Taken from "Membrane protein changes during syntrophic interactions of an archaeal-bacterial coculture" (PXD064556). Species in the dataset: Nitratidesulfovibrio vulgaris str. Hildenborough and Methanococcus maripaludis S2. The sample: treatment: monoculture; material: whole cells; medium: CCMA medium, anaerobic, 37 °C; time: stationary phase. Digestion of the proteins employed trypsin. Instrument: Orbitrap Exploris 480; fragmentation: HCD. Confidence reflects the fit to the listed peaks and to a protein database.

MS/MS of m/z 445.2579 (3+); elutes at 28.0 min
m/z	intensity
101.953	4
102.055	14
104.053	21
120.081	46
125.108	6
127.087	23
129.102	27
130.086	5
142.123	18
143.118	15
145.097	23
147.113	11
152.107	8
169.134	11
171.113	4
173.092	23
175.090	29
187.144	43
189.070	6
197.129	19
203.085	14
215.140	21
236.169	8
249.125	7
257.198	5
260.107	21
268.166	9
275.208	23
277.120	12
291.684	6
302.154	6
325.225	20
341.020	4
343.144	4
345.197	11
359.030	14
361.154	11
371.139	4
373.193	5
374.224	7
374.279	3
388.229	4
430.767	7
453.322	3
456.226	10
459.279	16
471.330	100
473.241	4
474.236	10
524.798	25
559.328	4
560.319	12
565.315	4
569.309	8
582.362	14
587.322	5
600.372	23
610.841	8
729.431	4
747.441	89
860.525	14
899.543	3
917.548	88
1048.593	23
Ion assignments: 147.113 -> y1+ +K, 275.208 -> y2+ +K, 374.279 -> y3+ +V, 471.330 -> y4+ +P, 236.169 -> y4++, 600.372 -> y5+ +E, 747.441 -> y6+ +F, 374.224 -> y6++, 860.525 -> y7+ +I, 430.767 -> y7++, 917.548 -> y8+ +G, 459.279 -> y8++, 1048.593 -> y9+ +M, 524.798 -> y9++, 560.319 -> y10++ +A, 610.841 -> y11++ +T, 215.140 -> b2+ +LT, 474.236 -> b5+ +AMG, 587.322 -> b6+ +I, 129.102 -> y1-H2O+, 130.086 -> y1-NH3+, 257.198 -> y2-H2O+, 453.322 -> y4-H2O+, 582.362 -> y5-H2O+, 291.684 -> y5-H2O++, 729.431 -> y6-H2O+, 899.543 -> y8-H2O+, 197.129 -> b2-H2O+, 268.166 -> b3-H2O+, 456.226 -> b5-H2O+, 569.309 -> b6-H2O+, 187.144 -> a2+, 559.328 -> a6+, 143.118 -> int GI-CO, 145.097 -> int TA-CO, 171.113 -> int GI, 173.092 -> int TA, 175.090 -> int AM-CO, 189.070 -> int MG, 203.085 -> int AM, 249.125 -> int FE-CO, 260.107 -> int AMG, 277.120 -> int FE, 302.154 -> int MGI, 325.225 -> int PVK, 361.154 -> int TAMG, 373.193 -> int AMGI, 473.241 -> int FEPV, 102.055 -> Imm-E, 104.053 -> Imm-M, 120.081 -> Imm-F
Likeliest peptide: LTAMGIFEPVKK (0.99)
Molecular formula: C62H104N14O16S | Monoisotopic mass: 1332.7475 Da | Precursor error: +3.2 ppm | Intensity explained: 89% | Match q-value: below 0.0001 | Protein's organism: Methanococcus maripaludis